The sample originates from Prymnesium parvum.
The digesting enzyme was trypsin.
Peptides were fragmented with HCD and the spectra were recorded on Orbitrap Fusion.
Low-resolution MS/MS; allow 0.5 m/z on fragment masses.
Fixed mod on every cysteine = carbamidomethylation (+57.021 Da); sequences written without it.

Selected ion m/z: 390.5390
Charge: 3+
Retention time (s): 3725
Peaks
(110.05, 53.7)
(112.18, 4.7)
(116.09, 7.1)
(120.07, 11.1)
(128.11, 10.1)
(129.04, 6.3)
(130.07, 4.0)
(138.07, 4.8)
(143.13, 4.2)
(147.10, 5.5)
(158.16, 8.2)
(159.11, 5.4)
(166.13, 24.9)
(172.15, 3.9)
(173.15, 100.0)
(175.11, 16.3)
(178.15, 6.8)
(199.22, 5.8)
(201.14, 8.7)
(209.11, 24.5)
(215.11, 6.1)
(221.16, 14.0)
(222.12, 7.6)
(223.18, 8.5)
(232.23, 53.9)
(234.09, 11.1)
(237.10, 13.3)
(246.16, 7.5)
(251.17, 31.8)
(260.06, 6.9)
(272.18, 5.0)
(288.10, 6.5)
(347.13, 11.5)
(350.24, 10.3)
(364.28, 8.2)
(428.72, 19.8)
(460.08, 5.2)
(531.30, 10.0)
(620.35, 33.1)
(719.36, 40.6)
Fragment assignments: 173.15 a2, 232.23 y2, 110.05 imm(H), 719.36 y6, 620.35 y5, 428.72 y7^2+, 175.11 y1, 347.13 y3, 201.14 b2, 215.11 y2-17
Candidate peptides: {"SLIHVCLDGR": "99%"}
Mods: only the fixed ones; Elemental formula: C49H84N16O15S; Calculated monoisotopic mass: 1168.6023 Da; Mass error: -6.1 ppm; Matched intensity: 55%; Organism: Prymnesium parvum; Observed mass: 1168.595 Da; Order not fixed by the main ion series: S1-L2, C6-L7